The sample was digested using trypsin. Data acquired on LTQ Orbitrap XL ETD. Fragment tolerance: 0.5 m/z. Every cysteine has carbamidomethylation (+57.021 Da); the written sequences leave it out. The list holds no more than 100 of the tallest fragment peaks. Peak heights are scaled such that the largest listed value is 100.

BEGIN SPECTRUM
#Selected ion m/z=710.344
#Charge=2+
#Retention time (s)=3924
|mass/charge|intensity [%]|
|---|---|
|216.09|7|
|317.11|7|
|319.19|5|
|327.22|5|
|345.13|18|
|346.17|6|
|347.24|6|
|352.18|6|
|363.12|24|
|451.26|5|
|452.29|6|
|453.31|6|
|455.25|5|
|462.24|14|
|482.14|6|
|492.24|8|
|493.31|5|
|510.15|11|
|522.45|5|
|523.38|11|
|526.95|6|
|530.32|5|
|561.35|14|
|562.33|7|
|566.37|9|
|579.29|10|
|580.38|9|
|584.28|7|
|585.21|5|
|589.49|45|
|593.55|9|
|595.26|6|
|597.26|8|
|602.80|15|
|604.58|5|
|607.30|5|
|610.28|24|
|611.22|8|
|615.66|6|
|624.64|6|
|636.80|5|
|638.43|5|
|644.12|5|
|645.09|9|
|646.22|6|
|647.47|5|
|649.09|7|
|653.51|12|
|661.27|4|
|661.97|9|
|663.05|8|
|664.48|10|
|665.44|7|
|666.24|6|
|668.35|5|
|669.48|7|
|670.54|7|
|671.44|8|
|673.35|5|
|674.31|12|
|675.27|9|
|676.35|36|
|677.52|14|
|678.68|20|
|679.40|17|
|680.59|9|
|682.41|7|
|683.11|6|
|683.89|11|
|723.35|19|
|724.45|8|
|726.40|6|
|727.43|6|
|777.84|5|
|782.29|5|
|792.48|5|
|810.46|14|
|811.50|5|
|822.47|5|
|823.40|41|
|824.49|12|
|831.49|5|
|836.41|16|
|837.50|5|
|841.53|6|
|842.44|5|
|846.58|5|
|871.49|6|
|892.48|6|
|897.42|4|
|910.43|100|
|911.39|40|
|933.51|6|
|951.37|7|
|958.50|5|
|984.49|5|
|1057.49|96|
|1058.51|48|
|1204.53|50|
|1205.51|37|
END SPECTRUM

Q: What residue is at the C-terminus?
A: Lysine, K.

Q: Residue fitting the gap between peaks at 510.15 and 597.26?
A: The gap is 87.11, which matches serine (S), residue mass 87.03.

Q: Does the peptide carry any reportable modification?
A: Modifications to report: none.

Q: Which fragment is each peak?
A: 347.24 y_3 | 462.24 y_4 | 561.35 y_5 | 676.35 y_6 | 823.40 y_7 | 910.43 y_8 | 1057.49 y_9 | 1204.53 y_10 | 602.80 y_10 2+ | 653.51 y_11 2+ | 216.09 b_2 | 363.12 b_3 | 510.15 b_4 | 597.26 b_5 | 958.50 b_8 | 892.48 y_8-H2O | 345.13 b_3-H2O | 492.24 b_4-H2O | 579.29 b_5-H2O | 726.40 b_6-H2O | 482.14 a_4 | 562.33 y_5 M+1 | 677.52 y_6 M+1 | 824.49 y_7 M+1 | 911.39 y_8 M+1 | 1058.51 y_9 M+1 | 1205.51 y_10 M+1

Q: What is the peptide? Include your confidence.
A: NTFFSFDVDSLK
Estimated confidence: high, 99%

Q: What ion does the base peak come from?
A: That's y_8 at m/z 910.43, in other words the last 8 residues (SFDVDSLK), charge 1+.

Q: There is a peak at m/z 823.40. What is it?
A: That's y_7 at m/z 823.40, in other words the last 7 residues (FDVDSLK), charge 1+.

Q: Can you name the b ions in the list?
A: b2, b3, b4, b5 and b8.